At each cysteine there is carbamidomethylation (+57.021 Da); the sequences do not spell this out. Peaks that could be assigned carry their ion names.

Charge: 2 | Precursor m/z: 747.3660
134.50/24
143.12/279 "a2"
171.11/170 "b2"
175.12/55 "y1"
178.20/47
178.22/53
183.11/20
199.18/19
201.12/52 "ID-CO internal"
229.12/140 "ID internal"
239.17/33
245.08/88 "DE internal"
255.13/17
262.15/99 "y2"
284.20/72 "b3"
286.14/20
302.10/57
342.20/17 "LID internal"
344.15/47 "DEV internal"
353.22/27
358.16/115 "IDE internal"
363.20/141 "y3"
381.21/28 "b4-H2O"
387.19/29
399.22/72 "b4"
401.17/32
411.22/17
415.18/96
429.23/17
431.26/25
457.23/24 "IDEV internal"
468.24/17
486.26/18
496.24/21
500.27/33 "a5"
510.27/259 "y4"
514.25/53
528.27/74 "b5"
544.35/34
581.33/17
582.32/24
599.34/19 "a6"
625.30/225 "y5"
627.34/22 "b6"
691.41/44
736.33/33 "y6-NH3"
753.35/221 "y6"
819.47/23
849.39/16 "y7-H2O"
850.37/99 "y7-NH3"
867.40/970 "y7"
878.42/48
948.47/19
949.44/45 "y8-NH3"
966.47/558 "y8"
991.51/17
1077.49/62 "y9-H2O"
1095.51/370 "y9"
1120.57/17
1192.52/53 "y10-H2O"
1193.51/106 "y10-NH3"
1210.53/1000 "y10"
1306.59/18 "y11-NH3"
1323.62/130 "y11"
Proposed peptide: GLIDEVNQDFTSR
Reliability: 99%
Chemical formula: C63H100N18O24
Mass error: +1.1 ppm
Explained intensity: 87%
Bond coverage: 11 of 12

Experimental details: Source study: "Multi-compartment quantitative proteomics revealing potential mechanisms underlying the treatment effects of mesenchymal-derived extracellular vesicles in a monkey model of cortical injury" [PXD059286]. Sampled organism(s): Macaca mulatta. The sample: material: depleted plasma; health: cortical injury of primary motor cortex; time: 14 days after injury (before second infusion). Digestion enzyme: trypsin. Fragmentation: HCD; instrument: Orbitrap Fusion Lumos.